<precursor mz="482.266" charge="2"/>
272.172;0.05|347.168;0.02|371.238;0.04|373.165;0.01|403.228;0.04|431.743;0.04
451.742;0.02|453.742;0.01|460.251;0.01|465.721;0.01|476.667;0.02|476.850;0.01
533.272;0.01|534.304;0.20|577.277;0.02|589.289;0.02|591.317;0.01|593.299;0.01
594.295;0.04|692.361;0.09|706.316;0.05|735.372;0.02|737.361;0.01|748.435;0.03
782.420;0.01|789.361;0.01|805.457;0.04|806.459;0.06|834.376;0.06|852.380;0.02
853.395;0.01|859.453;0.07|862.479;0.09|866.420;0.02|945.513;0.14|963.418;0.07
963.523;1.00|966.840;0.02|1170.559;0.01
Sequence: TGGK(+86.04)YVPR [90%]
Chemical formula: C43H70N12O13
Bond coverage: 6 of 7
Residues whose order the peaks leave open: P7-R8
Peak annotations: 272.172 y2, 371.238 y3, 534.304 y4, 748.435 y5, 805.457 y6, 403.228 y6²⁺, 862.479 y7, 431.743 y7²⁺, 593.299 b5, 692.361 b6, 963.523 parent

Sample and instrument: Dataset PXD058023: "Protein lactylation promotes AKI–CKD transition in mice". The sample under study is from Mus musculus. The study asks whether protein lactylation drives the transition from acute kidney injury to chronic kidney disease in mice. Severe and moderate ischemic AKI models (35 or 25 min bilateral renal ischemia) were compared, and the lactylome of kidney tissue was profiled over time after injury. Sample details: material: kidney. Enzymatic digestion was performed using trypsin. The instrument was timsTOF Pro. Fragment m/z values are singly charged equivalents where a charge could be assigned, and as recorded otherwise.